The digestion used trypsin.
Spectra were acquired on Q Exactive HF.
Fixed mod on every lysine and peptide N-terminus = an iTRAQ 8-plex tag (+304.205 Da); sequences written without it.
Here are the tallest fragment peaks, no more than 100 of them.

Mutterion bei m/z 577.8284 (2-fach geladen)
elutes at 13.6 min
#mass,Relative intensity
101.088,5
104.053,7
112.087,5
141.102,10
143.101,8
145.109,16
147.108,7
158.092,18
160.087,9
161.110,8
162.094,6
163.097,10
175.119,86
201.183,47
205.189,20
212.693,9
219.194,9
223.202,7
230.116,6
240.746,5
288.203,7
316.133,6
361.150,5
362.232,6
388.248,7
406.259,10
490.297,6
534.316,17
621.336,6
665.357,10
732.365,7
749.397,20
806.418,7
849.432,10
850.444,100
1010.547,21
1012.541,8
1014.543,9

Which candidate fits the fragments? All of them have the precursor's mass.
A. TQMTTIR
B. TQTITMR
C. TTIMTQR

A. The b and y ions that match come to 8 for A, 5 for B and 3 for C.

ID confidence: firm
Peak assignments: 175.119: y1, 288.203: y2, 490.297: y4, 621.336: y5, 749.397: y6, 406.259: b1, 534.316: b2, 665.357: b3, 158.092: y1-NH3, 732.365: y6-NH3, 849.432: b5-H2O, 361.150: int QMT, 104.053: imm M, 112.087: imm R-NH3